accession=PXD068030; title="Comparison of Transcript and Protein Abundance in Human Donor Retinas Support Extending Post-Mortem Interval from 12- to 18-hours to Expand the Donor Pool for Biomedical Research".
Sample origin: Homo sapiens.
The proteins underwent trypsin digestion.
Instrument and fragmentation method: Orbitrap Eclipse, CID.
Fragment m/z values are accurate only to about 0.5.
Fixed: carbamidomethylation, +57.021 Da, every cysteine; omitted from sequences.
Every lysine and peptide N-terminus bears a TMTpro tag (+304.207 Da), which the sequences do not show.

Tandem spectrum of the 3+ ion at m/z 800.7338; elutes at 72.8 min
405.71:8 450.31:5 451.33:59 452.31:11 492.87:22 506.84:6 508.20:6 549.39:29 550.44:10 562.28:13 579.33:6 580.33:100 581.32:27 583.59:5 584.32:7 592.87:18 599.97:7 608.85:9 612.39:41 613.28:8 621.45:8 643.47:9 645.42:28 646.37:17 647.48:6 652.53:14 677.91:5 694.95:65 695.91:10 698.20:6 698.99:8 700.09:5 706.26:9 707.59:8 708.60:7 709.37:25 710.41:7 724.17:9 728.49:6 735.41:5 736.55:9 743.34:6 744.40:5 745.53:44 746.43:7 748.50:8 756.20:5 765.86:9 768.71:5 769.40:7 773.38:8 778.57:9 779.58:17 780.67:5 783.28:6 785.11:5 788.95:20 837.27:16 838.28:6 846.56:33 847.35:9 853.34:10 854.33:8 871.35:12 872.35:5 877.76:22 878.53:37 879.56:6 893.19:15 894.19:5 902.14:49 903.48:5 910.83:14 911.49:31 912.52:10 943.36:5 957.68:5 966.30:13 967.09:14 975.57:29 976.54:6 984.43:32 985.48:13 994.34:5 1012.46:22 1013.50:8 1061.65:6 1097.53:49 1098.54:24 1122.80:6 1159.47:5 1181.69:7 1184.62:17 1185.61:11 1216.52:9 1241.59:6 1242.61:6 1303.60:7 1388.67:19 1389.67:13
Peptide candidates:
- DCYQIISGFTDSEEK, secure
Formula: C92[13C]14H164N20[15N]4O36S
Monoisotopic mass: 2399.1812 Da
Mass error: -0.7 ppm
Explained intensity: 54%
Cleavages seen: 10 of 14
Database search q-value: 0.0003
Taxon: Homo sapiens
Precursor neutral mass: 2399.180 Da
Identified fragments:
451.33  y1
452.31  y1 13C
506.84  y6++
562.28  y2-H2O or b2-H2O
592.87  b7++
608.85  y8++
612.39  b8-H2O++
621.45  b8++
643.47  y9-H2O++
652.53  y9++
694.95  b9++
709.37  y3
710.41  y3 13C
736.55  b10-H2O++
743.34  b3
745.53  b10++
765.86  y11++
846.56  b12++
853.34  b4-H2O
871.35  b4
872.35  b4 13C
902.14  b13-H2O++ or y13-H2O++
910.83  b13++ or y13++
911.49  y5
912.52  y5 13C
975.57  b14++
984.43  b5
985.48  b5 13C
1012.46  y6
1013.50  y6 13C
1097.53  b6
1098.54  b6 13C
1159.47  y7
1184.62  b7
1185.61  b7 13C
1216.52  y8
1241.59  b8
1242.61  b8 13C
1303.60  y9
1388.67  b9
1389.67  b9 13C